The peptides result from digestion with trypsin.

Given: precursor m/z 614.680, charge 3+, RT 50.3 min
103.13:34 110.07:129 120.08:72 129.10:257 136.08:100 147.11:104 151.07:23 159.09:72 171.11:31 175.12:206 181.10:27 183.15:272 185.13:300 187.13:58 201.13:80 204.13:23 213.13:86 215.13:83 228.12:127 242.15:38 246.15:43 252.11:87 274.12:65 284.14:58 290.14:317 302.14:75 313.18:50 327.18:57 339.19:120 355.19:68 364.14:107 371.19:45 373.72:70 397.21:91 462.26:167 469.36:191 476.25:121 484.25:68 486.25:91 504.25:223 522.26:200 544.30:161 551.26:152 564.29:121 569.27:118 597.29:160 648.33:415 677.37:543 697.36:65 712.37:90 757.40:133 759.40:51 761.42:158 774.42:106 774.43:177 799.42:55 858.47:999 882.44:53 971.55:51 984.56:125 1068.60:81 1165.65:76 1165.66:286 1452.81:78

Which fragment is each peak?
147.11 y1, 462.26 y4, 648.33 y5, 761.42 y6, 858.47 y7, 971.55 y8, 1068.60 y9, 1165.66 y10, 185.13 b2, 677.37 b6, 339.19 b6^2, 774.43 b7, 984.56 b9, 129.10 y1-H2O, 757.40 b7-NH3, 242.15 internal LQ, 252.11 internal HN, 274.12 internal WS, 313.18 internal ALQ, 712.37 internal PIWSLD, 110.07 imm H, 159.09 imm W

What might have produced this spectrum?
LALQHNPPLPIWSLDK (prob. 99%)

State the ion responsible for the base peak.
The m/z 858.47 peak is y7, meaning the last 7 residues (PIWSLDK), charge 1+.